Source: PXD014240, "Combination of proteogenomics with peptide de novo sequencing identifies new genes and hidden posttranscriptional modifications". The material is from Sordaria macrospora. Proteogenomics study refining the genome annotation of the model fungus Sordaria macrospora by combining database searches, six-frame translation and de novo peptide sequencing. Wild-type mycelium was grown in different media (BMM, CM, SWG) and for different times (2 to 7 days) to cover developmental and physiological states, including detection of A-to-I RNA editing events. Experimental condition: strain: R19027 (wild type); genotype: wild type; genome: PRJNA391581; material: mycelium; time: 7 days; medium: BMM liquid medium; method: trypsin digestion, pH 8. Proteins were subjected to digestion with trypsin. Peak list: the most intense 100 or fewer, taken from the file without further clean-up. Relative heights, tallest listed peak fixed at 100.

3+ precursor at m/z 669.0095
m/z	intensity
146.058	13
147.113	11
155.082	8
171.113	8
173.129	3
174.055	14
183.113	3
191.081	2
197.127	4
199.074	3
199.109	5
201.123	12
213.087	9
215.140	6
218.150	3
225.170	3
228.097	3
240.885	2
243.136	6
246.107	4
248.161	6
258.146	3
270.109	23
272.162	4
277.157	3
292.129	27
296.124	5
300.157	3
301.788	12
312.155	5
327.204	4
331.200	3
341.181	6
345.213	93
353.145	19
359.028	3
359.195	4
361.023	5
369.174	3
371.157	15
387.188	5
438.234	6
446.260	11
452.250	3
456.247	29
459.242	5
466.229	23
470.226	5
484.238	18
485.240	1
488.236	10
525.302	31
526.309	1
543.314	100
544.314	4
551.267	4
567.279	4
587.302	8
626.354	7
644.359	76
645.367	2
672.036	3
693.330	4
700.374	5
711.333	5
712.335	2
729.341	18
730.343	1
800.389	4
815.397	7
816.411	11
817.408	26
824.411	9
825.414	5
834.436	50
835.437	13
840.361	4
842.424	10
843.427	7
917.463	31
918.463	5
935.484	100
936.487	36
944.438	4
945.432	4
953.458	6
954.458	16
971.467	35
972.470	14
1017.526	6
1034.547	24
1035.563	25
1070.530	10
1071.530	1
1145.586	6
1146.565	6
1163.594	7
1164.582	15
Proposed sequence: GPDTITSGLEVTW[Trp->Kynurenin]TPTPTK
Certainty: 0.90
Mods: oxidation to kynurenine on W13
Molecular formula: C88H141N21O32
Monoisotopic mass: 2004.0052 Da
Cleavages seen: 15 of 18
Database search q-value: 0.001
From protein: Catalase-peroxidase (katG, A0A8S8ZXI8)
Stretches of unproven order: G1-P2, T6-G8
Peaks accounted for: y1+ 147.113 | y2+ 248.161 | y3+ 345.213 | y4+ 446.260 | y5+ 543.314 | y5++ 272.162 | y6+ 644.359 | y7+ 834.436 | y8+ 935.484 | y9+ 1034.547 | y10+ 1163.594 | b2+ 155.082 | b3+ 270.109 | b4+ 371.157 | b5+ 484.238 | b8+ 729.341 | b9+ 842.424 | b10+ 971.467 | b11+ 1070.530 | y3-H2O+ 327.204 | y5-H2O+ 525.302 | y6-H2O+ 626.354 | y7-NH3+ 817.408 | y8-H2O+ 917.463 | y8-H2O++ 459.242 | y9-NH3+ 1017.526 | y10-H2O+ 1145.586 | y10-NH3+ 1146.565 | b4-H2O+ 353.145 | b5-H2O+ 466.229 | b6-H2O+ 567.279 | b8-H2O+ 711.333 | b9-H2O+ 824.411 | b10-H2O+ 953.458 | a5+ 456.247 | int(GL) 171.113 | int(VT-CO) 173.129 | int(VT-H2O) 183.113 | int(TI-H2O) 197.127 | int(TP) 199.109 | int(VT) 201.123 | int(PD) 213.087 | int(TI) 215.140 | int(TSG-H2O) 228.097 | int(LE) 243.136 | int(TSG) 246.107 | int(SGL) 258.146 | int(TW[Trp->Kynurenin]) 292.129 | int(GLE) 300.157 | int(ITSG) 359.195 | int(SGLE) 387.188 | b5+ 13C 485.240 | y5-H2O+ 13C 526.309 | y5+ 13C 544.314 | y6+ 13C 645.367 | b8-H2O+ 13C 712.335 | b8+ 13C 730.343 | b9-H2O+ 13C 825.414 | y7+ 13C 835.437 | b9+ 13C 843.427 | y8-H2O+ 13C 918.463 | y8+ 13C 936.487 | b10+ 13C 972.470 | b11+ 13C 1071.530